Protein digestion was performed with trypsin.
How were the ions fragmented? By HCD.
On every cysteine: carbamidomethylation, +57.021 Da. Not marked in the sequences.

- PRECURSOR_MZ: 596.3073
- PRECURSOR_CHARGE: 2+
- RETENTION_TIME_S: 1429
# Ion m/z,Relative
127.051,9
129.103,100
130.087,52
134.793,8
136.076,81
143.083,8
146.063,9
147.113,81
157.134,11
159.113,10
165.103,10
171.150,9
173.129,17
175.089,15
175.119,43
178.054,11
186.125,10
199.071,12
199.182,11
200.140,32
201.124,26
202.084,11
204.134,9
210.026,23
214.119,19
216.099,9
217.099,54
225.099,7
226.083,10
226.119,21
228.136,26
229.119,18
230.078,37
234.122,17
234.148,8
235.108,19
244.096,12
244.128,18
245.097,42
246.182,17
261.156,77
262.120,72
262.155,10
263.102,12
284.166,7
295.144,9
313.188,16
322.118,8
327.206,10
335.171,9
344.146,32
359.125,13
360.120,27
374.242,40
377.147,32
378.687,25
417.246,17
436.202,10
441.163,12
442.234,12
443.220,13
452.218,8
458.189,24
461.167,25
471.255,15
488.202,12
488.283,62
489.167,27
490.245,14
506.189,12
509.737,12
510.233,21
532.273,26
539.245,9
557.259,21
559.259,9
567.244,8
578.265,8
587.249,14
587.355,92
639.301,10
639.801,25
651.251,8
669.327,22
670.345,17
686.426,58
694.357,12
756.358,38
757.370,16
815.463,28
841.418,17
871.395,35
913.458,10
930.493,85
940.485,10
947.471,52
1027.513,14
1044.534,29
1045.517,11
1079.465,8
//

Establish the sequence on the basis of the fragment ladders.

Precursor m/z 596.3073, charge 2+, neutral mass 1190.600 Da.

Reading the y ions from the C-terminus, with water plus a proton (19.018) as the start:
y1 147.113: +128.095 = K
y2 261.156: +114.043 = N
y3 374.242: +113.086 = L/I
y4 488.283: +114.041 = N
y5 587.355: +99.072 = V
y6 686.426: +99.071 = V
y7 815.463: +129.037 = E
y8 930.493: +115.030 = D
y9 1044.534: +114.041 = N
From the final y ion to the whole peptide (MH+): 147.07 = F

b-ion series, N-terminus onward, starting at 1.007 (a proton):
b2 262.120: +261.113 = a gap consistent with F + N
b3 377.147: +115.027 = D
b4 506.189: +129.042 = E

matched_peptide = FNDEVVNINK; calculated_mass = 1190.593 Da. The steps do not tell L from I, so the letters chosen there are not shown by the ladders.

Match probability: 99%
Annotated peaks:
| m/z | ion |
|---|---|
| 147.113 | y1 |
| 261.156 | y2 |
| 374.242 | y3 |
| 488.283 | y4 |
| 587.355 | y5 |
| 686.426 | y6 |
| 815.463 | y7 |
| 930.493 | y8 |
| 1044.534 | y9 |
| 262.120 | b2 |
| 377.147 | b3 |
| 506.189 | b4 |
| 129.103 | y1-H2O |
| 130.087 | y1-NH3 |
| 244.128 | y2-NH3 |
| 471.255 | y4-NH3 |
| 1027.513 | y9-NH3 |
| 360.120 | b3-NH3 |
| 489.167 | b4-NH3 |
| 587.249 | b5-H2O |
| 234.122 | a2 |
| 313.188 | internal-VVN |
| 327.206 | internal-VNI |
| 344.146 | internal-DEV |
| 442.234 | internal-EVVN |
| 458.189 | internal-NDEV |